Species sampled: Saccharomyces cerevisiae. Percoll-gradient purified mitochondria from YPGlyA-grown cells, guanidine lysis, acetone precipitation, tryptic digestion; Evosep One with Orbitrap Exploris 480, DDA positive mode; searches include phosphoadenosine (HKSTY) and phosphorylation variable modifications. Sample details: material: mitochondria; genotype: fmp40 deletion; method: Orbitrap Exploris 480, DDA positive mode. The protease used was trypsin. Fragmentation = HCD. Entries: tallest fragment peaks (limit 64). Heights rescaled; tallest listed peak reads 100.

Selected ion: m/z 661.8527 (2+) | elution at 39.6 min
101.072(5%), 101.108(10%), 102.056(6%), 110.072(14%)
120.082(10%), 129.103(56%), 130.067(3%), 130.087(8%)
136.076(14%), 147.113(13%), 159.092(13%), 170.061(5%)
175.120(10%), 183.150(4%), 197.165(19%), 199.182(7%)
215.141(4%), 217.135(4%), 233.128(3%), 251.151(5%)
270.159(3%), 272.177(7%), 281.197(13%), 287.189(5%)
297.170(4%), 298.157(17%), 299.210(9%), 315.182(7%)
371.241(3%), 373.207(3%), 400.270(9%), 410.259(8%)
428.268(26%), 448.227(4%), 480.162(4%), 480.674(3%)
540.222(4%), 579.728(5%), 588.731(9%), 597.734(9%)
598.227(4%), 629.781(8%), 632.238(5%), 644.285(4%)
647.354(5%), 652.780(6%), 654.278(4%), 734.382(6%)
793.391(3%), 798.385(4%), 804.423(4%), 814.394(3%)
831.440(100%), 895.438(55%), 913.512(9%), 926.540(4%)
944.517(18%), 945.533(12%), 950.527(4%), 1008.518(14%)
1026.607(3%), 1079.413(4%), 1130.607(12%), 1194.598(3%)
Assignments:
* 175.120 = y1+ +R
* 798.385 = y6+
* 895.438 = y7+ +P
* 448.227 = y7++
* 1008.518 = y8+ +I
* 1194.598 = y9+ +W
* 315.182 = b2+ +KW
* 428.268 = b3+ +I
* 371.241 = y3-CH4SO+
* 734.382 = y6-CH4SO+
* 831.440 = y7-CH4SO+
* 944.517 = y8-CH4SO+
* 1130.607 = y9-CH4SO+
* 297.170 = b2-H2O+
* 298.157 = b2-NH3+
* 410.259 = b3-H2O+
* 101.108 = a1+
* 287.189 = a2+
* 400.270 = a3+
* 102.056 = Imm-E
* 136.076 = Imm-Y
* 159.092 = Imm-W
Candidates, best first:
  KWIPYAELM(+15.99)R (0.99)
Calculated mass: 1321.6853 Da | Explained intensity: 53% | Bond coverage: 5 of 9 | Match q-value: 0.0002